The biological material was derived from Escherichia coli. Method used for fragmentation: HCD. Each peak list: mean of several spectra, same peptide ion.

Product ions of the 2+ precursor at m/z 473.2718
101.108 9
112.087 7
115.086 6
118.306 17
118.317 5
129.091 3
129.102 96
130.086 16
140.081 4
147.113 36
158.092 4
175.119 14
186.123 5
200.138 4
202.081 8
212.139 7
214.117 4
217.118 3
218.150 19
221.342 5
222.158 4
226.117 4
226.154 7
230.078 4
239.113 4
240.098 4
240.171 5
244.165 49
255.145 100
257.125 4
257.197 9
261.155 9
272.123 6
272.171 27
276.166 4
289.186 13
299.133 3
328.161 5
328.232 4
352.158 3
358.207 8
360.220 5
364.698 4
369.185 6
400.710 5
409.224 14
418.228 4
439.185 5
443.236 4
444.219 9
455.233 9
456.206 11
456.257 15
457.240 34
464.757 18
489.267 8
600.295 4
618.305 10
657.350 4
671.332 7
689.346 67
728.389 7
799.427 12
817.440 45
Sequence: KKAEEAAAK, probability 65%; or KKAEAEAAK, probability 35%
Matched peaks (top candidate): a1+ (101.108), y1-H2O+ (129.102), y1-NH3+ (130.086), y1+ (147.113), y2-H2O+ (200.138), internal AAA (214.117), y2+ (218.150), b2-NH3+ (240.171), b2+ (257.197), internal EAA (272.123), y3+ (289.186), b3+ (328.232), y4+ (360.220), b7++ (364.698), y8-NH3++ (400.710), y8++ (409.224), precursor-NH3++ (464.757), y5+ (489.267), y6-H2O+ (600.295), y6+ (618.305), b6+ (657.350), y7-H2O+ (671.332), y7+ (689.346), b7+ (728.389), b8+ (799.427), y8+ (817.440)